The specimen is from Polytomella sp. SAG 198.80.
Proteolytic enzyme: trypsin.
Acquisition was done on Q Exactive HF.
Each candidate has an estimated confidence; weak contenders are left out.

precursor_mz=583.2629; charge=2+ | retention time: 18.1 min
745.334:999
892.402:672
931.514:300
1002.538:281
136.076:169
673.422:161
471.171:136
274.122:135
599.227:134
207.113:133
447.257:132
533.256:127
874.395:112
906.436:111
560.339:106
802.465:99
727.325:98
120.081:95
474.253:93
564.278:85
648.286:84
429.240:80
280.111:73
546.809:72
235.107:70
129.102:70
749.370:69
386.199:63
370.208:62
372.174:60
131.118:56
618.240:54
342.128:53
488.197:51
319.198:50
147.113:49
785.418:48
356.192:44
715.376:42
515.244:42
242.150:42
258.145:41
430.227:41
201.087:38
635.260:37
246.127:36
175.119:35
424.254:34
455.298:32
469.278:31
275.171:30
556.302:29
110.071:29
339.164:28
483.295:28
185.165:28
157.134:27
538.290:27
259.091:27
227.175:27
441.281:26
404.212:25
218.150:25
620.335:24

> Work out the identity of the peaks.
y1 147.11
y2 275.17
y3 404.21
y4 533.26
y5 648.29
y6 745.33
y7 892.40
b2 274.12
y1-H2O 129.10
y2-NH3 258.15
y3-H2O 386.20
y4-H2O 515.24
y6-H2O 727.33
y7-H2O 874.40
a2 246.13
int(EE) 259.09
int(PDE) 342.13
int(PDEE) 471.17
int(PDEEQ) 599.23
immonium F 120.08

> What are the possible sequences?
LC(cam)FPDEEQK
Est. probability: 0.99

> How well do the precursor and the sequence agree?
Referenced to the computed m/z of 583.2633, the error is -0.8 ppm.

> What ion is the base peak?
At m/z 745.334 the ion is y6, which denotes the last 6 residues (PDEEQK), charge 1+.

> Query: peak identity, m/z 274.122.
It is b2 at m/z 274.122: the first 2 residues (LC), charge 1+.